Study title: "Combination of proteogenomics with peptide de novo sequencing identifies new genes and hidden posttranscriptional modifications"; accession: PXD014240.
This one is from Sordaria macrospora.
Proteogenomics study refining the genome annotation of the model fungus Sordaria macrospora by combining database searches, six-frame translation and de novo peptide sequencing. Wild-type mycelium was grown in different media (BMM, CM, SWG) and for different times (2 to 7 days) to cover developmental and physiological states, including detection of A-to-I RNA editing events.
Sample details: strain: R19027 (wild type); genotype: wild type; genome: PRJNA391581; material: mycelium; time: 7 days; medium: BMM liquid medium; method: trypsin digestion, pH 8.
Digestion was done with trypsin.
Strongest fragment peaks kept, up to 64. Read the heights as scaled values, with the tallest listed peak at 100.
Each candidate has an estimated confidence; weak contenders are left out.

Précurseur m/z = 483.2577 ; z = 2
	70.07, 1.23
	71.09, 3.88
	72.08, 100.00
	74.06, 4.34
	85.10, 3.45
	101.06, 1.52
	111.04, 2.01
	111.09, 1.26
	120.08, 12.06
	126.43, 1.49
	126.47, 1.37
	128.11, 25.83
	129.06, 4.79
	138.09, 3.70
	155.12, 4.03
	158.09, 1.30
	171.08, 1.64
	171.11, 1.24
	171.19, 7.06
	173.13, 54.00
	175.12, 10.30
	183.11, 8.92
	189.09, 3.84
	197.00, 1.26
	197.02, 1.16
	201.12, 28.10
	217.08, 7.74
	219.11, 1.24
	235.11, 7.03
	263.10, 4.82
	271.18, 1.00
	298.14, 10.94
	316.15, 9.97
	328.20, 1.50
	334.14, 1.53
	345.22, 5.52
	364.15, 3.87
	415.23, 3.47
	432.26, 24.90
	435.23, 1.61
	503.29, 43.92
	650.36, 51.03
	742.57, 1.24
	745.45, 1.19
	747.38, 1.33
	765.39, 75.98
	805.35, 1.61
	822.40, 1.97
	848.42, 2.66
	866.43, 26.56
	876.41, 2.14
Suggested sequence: VTDFASGLR
Confidence in the match: 99%
Modifications: none; Formula: C42H68N12O14; Error: +3.2 ppm; Matched intensity: 87%; Cleavages seen: 7 of 8; Protein's organism: Sordaria macrospora; Precursor neutral mass: 964.501 Da
Ions assigned: 72.08 imm V | 765.39 y7 | 173.13 a2 | 650.36 y6 | 503.29 y5 | 201.12 b2 | 866.43 y8 | 432.26 y4 | 120.08 imm F | 298.14 b3-H2O | 175.12 y1 | 316.15 b3 | 183.11 b2-H2O | 217.08 int TD | 235.11 int DF-CO | 345.22 y3 | 263.10 int DF | 74.06 imm T | 364.15 int TDF | 189.09 int TD-CO | 415.23 y4-NH3 | 334.14 int DFA | 328.20 y3-NH3 | 747.38 y7-H2O | 158.09 y1-NH3 | 219.11 int FA | 171.11 int GL | 271.18 y2-NH3